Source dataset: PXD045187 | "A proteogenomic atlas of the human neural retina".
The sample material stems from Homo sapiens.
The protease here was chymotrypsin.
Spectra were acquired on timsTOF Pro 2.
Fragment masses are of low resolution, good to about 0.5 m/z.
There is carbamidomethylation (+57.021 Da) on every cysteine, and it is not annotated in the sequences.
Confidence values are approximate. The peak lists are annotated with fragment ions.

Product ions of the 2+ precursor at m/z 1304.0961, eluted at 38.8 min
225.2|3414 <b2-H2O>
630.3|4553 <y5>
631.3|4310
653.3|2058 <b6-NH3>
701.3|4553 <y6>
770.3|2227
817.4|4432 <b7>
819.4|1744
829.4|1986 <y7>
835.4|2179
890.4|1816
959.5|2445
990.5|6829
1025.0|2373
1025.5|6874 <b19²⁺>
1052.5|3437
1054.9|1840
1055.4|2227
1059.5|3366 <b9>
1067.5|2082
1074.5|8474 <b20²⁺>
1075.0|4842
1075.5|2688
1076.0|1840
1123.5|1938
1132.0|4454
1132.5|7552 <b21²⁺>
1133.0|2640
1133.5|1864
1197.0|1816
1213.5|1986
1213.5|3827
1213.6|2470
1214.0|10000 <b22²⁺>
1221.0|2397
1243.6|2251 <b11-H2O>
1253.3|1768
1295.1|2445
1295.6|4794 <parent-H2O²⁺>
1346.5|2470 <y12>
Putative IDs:
1. NKINEAFIEMATTEDAQAAVDYY [90%]
PTMs: none; Elemental formula: C114H171N27O41S; Precursor error: -2.7 ppm; Backbone bonds with an ion: 10 of 22; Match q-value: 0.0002; Protein match: Matrin-3 (MATR3, P43243); Taxon: Homo sapiens; Measured neutral mass: 2606.178 Da